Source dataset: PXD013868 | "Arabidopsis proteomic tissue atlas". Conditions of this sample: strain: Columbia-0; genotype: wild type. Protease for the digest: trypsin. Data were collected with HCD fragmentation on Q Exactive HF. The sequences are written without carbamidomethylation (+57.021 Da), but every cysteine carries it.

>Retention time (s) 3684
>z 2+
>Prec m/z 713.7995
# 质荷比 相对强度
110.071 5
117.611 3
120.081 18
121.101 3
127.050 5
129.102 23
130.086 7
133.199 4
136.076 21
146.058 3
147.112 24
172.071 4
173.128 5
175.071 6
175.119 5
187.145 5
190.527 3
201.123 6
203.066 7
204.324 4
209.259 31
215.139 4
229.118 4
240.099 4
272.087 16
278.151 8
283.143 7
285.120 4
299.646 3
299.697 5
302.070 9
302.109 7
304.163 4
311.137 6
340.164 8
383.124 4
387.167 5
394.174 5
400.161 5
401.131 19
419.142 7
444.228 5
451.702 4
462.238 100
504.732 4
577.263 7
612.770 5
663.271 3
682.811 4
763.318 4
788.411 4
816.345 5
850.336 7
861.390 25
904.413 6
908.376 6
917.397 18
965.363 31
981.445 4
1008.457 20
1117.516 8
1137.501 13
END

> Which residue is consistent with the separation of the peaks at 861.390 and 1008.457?
With a residue mass of 147.068, phenylalanine (F) matches the gap of 147.067.

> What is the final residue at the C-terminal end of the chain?
K = lysine.

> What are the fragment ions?
147.11,y1
278.15,y2
462.24,y4
577.26,y5
861.39,y7
1008.46,y8
504.73,y8++
1137.50,y9
612.77,y10++
203.07,b2
419.14,b4
850.34,b7
965.36,b8
129.10,y1-H2O
130.09,y1-NH3
444.23,y4-H2O
272.09,b3-H2O
401.13,b4-H2O
175.07,a2
400.16,int FHD
110.07,immonium H
120.08,immonium F

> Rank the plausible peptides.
{"DSSEFFHDPSMK": "near certain, 99%"}

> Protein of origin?
Single-stranded DNA-binding protein WHY2, mitochondrial (WHY2, Q8VYF7), residues 130 to 141 (shared; other genes: 2).

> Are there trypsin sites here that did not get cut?
No site was missed.

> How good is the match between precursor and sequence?
The calculated m/z comes out at 713.8008, for an error of -1.8 ppm.